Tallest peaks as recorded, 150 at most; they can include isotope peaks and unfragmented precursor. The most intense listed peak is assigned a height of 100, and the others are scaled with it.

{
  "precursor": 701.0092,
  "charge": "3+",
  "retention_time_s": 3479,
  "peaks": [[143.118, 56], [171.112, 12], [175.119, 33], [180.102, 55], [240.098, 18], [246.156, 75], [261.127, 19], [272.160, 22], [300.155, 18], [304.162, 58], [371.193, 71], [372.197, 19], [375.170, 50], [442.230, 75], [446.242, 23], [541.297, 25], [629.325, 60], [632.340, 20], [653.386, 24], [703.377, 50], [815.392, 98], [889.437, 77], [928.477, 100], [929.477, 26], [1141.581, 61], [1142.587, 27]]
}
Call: [+57.0215]-LEAAVAQSEQQGEAALSDAR (0.90)
PTMs: carbamidomethylation on the N-terminus; Chemical formula: C85H141N27O35; Calculated mass: 2100.0083 Da; Share of listed intensity explained: 56%; Bonds covered: 10 of 19; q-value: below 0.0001; Observed mass: 2100.006 Da
Matched peaks:
y8-NH3 815.39
y9 889.44
y2 246.16
b4 442.23
b3 371.19
a1 143.12
y7 703.38
y1 175.12
b5 541.30
a2 272.16
y6 632.34
b3 13C 372.20
b2 300.16
b1 171.11

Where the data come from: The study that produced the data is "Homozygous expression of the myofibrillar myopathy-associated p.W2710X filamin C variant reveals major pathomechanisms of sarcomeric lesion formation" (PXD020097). Source species: Mus musculus. Sample details: material: soleus muscle fiber sarcoplasm, laser-microdissected; extract: tryptic digest. Protease: trypsin. The experiment used Q Exactive as its mass spectrometer.